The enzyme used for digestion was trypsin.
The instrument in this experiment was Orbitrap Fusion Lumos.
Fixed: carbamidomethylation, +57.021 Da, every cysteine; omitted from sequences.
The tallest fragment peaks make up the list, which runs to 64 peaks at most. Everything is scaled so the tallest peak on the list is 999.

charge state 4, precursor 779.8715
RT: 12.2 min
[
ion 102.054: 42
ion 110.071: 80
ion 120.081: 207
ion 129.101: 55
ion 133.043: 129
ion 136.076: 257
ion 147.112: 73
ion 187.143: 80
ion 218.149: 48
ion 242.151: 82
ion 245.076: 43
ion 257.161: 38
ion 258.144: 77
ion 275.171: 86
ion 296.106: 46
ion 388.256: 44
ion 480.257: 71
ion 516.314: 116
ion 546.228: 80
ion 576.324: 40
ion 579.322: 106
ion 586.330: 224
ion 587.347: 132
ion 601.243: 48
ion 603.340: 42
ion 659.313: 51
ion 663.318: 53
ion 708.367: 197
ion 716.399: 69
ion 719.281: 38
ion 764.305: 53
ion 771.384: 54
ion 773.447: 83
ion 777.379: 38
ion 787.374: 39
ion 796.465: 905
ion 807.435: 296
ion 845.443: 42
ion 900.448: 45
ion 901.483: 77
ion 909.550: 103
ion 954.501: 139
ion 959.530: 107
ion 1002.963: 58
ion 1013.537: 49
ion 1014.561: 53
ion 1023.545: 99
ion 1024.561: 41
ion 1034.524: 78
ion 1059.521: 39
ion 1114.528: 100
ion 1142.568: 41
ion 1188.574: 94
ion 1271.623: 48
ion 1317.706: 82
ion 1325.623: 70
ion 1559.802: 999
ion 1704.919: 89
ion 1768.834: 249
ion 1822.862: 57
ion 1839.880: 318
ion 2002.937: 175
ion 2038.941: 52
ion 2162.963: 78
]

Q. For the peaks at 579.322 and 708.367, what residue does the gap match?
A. Spacing 129.045 -> glutamate (E), residue mass 129.043.

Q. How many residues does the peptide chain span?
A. It has 27 residues.

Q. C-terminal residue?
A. Residue: lysine (K).

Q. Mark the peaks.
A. y1 +K 147.112, y2 +Q 275.171, y3 +L 388.256, y5 +GA 516.314, y6 +A 587.347, y7 +E 716.399, y8 +E 845.443, y10 +DV 1059.521, y11 +E 1188.574, y12 +H 1325.623, y12 2+ 663.318, y14 2+ +DL 777.379, y16 +SQ 1768.834, y17 +A 1839.880, y18 +Y 2002.937, y19 +C 2162.963, b4 480.257, b5 +V 579.322, b6 +E 708.367, b7 +V 807.435, b8 +F 954.501, b9 +C 1114.528, y1-H2O 129.101, y2-H2O 257.161, y2-NH3 258.144, y17-NH3 1822.862, a2 187.143, internal IQ 242.151, internal ED 245.076, imm. E 102.054, imm. H 110.071, imm. F 120.081, imm. C(cam) 133.043, imm. Y 136.076

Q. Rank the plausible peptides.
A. TIQHVEVFCYASQDLHEDVEEAGALQK
Chance of being right: 0.99

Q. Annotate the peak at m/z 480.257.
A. The ion observed at m/z 480.257 is b4. It represents the first 4 residues (TIQH), charge 1+.